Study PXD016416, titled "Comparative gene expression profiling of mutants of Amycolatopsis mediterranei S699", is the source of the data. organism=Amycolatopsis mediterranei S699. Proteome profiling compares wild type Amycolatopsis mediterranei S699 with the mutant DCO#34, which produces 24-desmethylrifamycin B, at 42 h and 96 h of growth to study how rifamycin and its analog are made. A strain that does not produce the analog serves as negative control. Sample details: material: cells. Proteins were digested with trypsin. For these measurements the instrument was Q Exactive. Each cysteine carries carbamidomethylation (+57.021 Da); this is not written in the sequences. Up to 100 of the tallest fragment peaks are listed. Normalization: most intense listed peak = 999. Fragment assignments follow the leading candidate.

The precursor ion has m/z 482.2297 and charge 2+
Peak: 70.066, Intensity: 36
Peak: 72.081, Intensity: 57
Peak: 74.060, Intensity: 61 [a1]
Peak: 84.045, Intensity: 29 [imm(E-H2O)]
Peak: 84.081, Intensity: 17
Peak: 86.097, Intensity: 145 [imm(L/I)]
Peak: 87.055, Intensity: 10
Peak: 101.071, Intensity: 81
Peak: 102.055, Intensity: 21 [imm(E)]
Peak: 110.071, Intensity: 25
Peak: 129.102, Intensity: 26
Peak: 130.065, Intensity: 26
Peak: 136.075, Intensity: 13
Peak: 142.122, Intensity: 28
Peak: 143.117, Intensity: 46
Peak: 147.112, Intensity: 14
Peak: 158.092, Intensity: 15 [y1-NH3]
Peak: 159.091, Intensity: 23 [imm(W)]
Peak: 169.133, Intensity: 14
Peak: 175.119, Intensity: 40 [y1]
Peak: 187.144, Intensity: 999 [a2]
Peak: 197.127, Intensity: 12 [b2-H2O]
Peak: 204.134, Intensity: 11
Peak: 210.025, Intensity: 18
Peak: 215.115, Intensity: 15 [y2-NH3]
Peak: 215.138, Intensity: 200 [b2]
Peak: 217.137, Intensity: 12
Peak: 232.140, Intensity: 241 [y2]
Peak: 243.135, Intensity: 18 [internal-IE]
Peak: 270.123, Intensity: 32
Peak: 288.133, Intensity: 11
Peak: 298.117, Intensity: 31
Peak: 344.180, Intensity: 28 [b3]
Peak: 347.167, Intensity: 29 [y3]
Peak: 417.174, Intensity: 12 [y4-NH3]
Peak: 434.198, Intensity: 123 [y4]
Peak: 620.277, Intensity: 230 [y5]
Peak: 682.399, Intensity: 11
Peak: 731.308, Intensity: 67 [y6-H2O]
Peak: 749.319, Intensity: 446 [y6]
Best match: TIEWSDGR (confidence 0.99)
PTMs: none
Chemical formula: C41H62N12O15
Monoisotopic mass: 962.4458 Da
Precursor error: -0.9 ppm
From protein: Large ribosomal subunit protein bL31B (rpmE2, A0A9R0UA83)
Protein's organism: Amycolatopsis mediterranei
Precursor neutral mass: 962.445 Da
Order not shown by the fragments: T1-I2